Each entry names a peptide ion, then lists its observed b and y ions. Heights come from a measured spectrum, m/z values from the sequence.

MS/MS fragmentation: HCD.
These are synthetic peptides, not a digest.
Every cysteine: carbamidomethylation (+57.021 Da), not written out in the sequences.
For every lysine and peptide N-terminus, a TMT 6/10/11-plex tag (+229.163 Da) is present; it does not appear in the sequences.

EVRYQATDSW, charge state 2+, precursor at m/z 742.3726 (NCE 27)
205.097|4% [y(1)]
292.129|6% [y(2)]
359.213|5% [b(1)]
453.256|2% [b(5)++]
458.281|1% [b(2)]
488.774|2% [b(6)++]
539.298|3% [b(7)++]
596.812|100% [b(8)++]
614.382|2% [b(3)]
640.328|18% [b(9)++]
777.446|1% [b(4)]
905.504|1% [b(5)]
976.541|2% [b(6)]
1125.532|6% [y(9)]
1192.616|6% [b(8)]
1279.648|3% [b(9)]

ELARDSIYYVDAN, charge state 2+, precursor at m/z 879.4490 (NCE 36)
133.061|6% [y(1)]
204.098|3% [y(2)]
319.125|2% [y(3)]
359.213|15% [b(1)]
451.251|12% [b(6)++]
472.297|5% [b(2)]
507.793|12% [b(7)++]
543.334|4% [b(3)]
589.324|53% [b(8)++]
670.856|55% [b(9)++]
699.435|2% [b(4)]
720.390|18% [b(10)++]
777.904|100% [b(11)++]
813.422|9% [b(12)++]
814.462|4% [b(5)]
901.494|3% [b(6)]
1014.578|5% [b(7)]
1177.641|8% [b(8)]
1340.705|5% [b(9)]
1399.685|3% [y(12)]

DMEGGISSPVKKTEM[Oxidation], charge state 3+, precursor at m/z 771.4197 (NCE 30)
345.197|100% [b(1)]
476.238|20% [b(2)]
605.280|60% [b(3)]
653.894|40% [y(7)++]
719.323|60% [b(5)]
780.429|40% [b(11)++]
832.407|40% [b(6)]
919.439|20% [b(7)]
1006.471|20% [b(8)]

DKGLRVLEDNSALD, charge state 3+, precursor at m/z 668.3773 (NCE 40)
134.045|7% [y(1)]
247.129|28% [y(2)]
345.197|20% [b(1)]
436.784|4% [b(4)++]
514.834|15% [b(5)++]
564.369|5% [b(6)++]
620.911|5% [b(7)++]
685.432|15% [b(8)++]
742.945|100% [b(9)++]
799.967|74% [b(10)++]
843.483|53% [b(11)++]
879.002|14% [b(12)++]